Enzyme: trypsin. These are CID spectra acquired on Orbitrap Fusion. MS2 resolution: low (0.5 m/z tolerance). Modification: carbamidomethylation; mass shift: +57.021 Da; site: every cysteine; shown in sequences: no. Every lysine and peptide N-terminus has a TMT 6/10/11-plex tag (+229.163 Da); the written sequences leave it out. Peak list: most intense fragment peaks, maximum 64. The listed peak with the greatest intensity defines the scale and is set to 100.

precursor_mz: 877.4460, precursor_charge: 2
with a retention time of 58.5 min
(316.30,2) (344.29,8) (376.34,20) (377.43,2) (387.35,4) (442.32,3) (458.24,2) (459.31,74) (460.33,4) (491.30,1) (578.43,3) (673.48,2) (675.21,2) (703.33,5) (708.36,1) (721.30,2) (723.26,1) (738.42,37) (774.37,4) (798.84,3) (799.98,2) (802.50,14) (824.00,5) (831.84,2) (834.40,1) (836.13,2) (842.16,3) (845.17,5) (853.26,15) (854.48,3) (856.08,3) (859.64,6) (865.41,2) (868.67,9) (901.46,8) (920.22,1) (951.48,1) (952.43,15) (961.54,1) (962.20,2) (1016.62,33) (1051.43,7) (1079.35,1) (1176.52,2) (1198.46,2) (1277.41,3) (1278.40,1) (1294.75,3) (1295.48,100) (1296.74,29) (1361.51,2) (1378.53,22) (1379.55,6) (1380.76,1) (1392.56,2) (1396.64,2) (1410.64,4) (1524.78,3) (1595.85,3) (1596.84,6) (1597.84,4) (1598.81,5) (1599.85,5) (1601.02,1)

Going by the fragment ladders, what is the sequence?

The neutral mass is 1752.877 Da for the 2+ precursor at m/z 877.4460.

The y ions, taken from the C-terminus, build up from water plus a proton (19.018):
y1 376.34: +357.32 = K(+229.16)
y2 491.30: +114.96 = D
y3 578.43: +87.13 = S
y4 738.42: +159.99 = C(+57.02)
y5 853.26: +114.84 = D
y6 952.43: +99.17 = V
y7 1051.43: +99.00 = V
y9 1295.48: +244.05 = tentatively D + E, or F + P, or L/I + M, or M(+15.99) + P, order unknown
y10 1410.64: +115.16 = D
Remainder from the last y ion to MH+: 343.24 = N with the terminal +229.16

b ions read from the N-terminal end; the starting point is a proton (1.007):
b1 344.29: +343.28 = N with the terminal +229.16
b2 459.31: +115.02 = D
b4 703.33: +244.02 = tentatively D + E, or F + P, or L/I + M, or M(+15.99) + P, order unknown
b5 802.50: +99.17 = V
b6 901.46: +98.96 = V
b7 1016.62: +115.16 = D
b8 1176.52: +159.90 = C(+57.02)
b10 1378.53: +202.01 = tentatively A + M, or D + S, or T + T, order unknown
Gap from the last b ion to MH+ - H2O: 357.34 = K(+229.16)

Reading, N- to C-terminus: ND[244.02 Da]VVDCSDK (unresolved stretches are given as masses).

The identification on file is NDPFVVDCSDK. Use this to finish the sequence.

- PF: calculated 244.121, observed 244.02
The whole peptide comes to 1752.876 Da, against 1752.877 measured.

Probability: 99%
Assignments: a1 (316.30), b1 (344.29), y1 (376.34), y1+i (377.43), b2-NH3 (442.32), b2 (459.31), b2+i (460.33), y2 (491.30), y3 (578.43), a4 (675.21), b4 (703.33), y4-NH3 (721.30), y4 (738.42), a5 (774.37), b5 (802.50), y5 (853.26), precursor-H2O^2 (868.67), b6 (901.46), y6 (952.43), b7 (1016.62), y7 (1051.43), b8 (1176.52), y9 (1295.48), b10 (1378.53), b10+i (1379.55), y10 (1410.64)